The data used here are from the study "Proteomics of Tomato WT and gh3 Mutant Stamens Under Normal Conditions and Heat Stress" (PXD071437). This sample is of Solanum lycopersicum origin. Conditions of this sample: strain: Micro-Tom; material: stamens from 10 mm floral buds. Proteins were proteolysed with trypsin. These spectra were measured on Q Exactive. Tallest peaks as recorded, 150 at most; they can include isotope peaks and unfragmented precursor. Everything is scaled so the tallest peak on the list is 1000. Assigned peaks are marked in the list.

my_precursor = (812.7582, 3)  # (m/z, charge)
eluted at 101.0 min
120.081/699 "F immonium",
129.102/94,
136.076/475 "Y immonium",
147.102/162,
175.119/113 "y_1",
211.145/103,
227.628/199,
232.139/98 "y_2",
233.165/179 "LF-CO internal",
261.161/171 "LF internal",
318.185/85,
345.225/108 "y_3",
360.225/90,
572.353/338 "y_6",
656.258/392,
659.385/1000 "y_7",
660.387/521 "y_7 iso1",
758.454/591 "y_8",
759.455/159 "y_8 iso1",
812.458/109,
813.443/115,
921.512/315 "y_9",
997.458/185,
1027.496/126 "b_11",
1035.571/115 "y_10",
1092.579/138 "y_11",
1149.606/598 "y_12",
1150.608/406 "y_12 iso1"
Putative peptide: AALSDNGLDGLFLGGNYVSGVALGR
Estimated probability: 0.90
PTMs: none
Elemental formula: C107H170N30O35
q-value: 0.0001
Protein: Protoporphyrinogen oxidase (LOC101259974, A0A3Q7EHA7)
Location: 405-429
Protein's organism: Solanum lycopersicum
Observed mass: 2435.253 Da